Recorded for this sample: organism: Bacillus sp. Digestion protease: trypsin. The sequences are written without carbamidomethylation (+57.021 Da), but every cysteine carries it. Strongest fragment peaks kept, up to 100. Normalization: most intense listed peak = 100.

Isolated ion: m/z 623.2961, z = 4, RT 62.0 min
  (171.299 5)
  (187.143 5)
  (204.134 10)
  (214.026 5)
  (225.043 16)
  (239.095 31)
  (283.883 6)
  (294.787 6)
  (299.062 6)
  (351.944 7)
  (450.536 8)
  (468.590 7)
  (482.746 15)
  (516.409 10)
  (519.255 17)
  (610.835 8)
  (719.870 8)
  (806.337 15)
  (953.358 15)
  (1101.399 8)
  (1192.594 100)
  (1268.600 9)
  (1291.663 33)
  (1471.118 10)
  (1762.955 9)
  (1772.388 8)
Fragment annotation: 204.134 = y2, 519.255 = y4, 806.337 = y7, 953.358 = y8, 482.746 = b8++, 1192.594 = b10, 1291.663 = b11, 719.870 = b12++
Candidates:
1. KQDIIDHNIDVFVM(ox)GDDWEGK	0.90
Elemental formula: C109H164N28O37S | Mass error: +0.8 ppm | Intensity explained: 56% | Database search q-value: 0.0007